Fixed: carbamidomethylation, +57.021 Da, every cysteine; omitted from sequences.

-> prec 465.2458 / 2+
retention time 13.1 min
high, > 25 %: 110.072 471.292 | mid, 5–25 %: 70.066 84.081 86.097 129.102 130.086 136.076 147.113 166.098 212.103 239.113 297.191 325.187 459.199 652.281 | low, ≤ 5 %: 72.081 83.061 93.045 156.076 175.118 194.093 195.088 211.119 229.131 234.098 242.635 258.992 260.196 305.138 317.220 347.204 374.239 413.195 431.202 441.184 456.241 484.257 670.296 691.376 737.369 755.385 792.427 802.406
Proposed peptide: HTGYPGGIK
Conf.: almost certain, 99%
Modified residues: none; Bond coverage: 7 of 8; Observed mass: 928.477 Da
Fragment matches: 110.072 imm. H, 471.292 y5, 86.097 imm. L/I, 147.113 y1, 84.081 imm. K-NH3, 130.086 y1-NH3, 129.102 y1-H2O, 239.113 b2, 212.103 int(PGG), 652.281 b7-H2O, 70.066 imm. P, 325.187 int(PGGI), 459.199 b4, 136.076 imm. Y, 792.427 y8, 317.220 y3, 211.119 a2, 670.296 b7, 456.241 parent-H2O++, 691.376 y7, 431.202 a4, 374.239 y4, 260.196 y2, 441.184 b4-H2O

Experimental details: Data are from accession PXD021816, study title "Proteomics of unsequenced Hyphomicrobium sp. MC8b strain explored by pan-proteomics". Organism: Hyphomicrobium sp. MC8b. Sample details: strain: MC8b; material: cells; medium: mineral minimal medium; time: exponential phase; genome: PRJEB40967. Digestion was done with trypsin. MS/MS acquired on Q Exactive HF.